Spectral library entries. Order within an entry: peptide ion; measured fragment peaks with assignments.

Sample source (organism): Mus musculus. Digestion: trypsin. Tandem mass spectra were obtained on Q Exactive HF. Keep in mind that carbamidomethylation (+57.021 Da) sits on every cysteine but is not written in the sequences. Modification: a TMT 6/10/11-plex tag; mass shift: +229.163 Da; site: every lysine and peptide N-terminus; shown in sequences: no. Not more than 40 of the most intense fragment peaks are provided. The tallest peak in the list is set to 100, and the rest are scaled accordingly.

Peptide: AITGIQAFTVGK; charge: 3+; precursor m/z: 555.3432
120.081 (int. 51) (imm(F))
155.082 (int. 5)
173.129 (int. 10)
175.119 (int. 5)
182.093 (int. 4)
188.160 (int. 3)
191.118 (int. 5)
212.468 (int. 12)
212.475 (int. 7)
230.170 (int. 45) (intact tag)
231.113 (int. 5) (internal FT-18)
249.123 (int. 6) (internal FT)
273.212 (int. 7) (a1)
277.679 (int. 9)
301.207 (int. 13) (b1)
302.150 (int. 5)
343.226 (int. 6)
343.254 (int. 4)
376.276 (int. 24) (y1)
386.296 (int. 6) (a2)
408.274 (int. 3)
414.291 (int. 19) (b2)
432.294 (int. 5)
433.297 (int. 82) (y2)
442.323 (int. 5)
447.313 (int. 3)
500.321 (int. 3)
515.339 (int. 20) (b3)
528.335 (int. 9)
532.366 (int. 32) (y3)
571.358 (int. 6)
572.361 (int. 100) (b4)
633.413 (int. 19) (y4)
641.419 (int. 4)
657.450 (int. 15) (a5)
685.445 (int. 46) (b5)
698.440 (int. 12)
780.482 (int. 6) (y5)
813.503 (int. 22) (b6)
884.540 (int. 10) (b7)
Probability correct: 0.99